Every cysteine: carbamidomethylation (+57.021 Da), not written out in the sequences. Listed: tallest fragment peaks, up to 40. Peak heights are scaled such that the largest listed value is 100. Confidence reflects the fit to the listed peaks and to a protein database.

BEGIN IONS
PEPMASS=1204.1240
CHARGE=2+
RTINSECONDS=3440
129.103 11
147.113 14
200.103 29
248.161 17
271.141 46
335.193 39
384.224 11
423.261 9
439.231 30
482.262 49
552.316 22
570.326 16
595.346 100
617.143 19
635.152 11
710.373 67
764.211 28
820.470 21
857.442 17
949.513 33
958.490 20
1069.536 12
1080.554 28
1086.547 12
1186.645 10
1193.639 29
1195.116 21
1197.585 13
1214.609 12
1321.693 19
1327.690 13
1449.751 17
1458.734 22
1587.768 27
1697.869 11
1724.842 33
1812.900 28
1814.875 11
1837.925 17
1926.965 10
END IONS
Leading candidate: AQAISVLHEMIQQTFN[Deamidated]LFSTK
Posterior probability: 99%
Modified residues: deamidation on N16 | Chemical formula: C108H171N27O33S | Precursor error: +3.4 ppm | Order not fixed by the main ion series: A1-Q2, S5-V6
Ion assignments: 147.11: y1; 248.16: y2; 335.19: y3; 482.26: y4; 595.35: y5; 710.37: y6; 857.44: y7; 958.49: y8; 1086.55: y9; 1214.61: y10; 1327.69: y11; 1458.73: y12; 1587.77: y13; 1724.84: y14; 1837.93: y15; 200.10: b2; 271.14: b3; 384.22: b4; 570.33: b6; 820.47: b8; 949.51: b9; 1080.55: b10; 1193.64: b11; 1321.69: b12; 1449.75: b13; 1697.87: b15; 1812.90: b16; 129.10: y1-H2O; 1197.59: y10-NH3; 552.32: b6-H2O; 1195.12: p-H2O++

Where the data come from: Source organism: Homo sapiens. Enzyme: trypsin. The fragmentation method was HCD.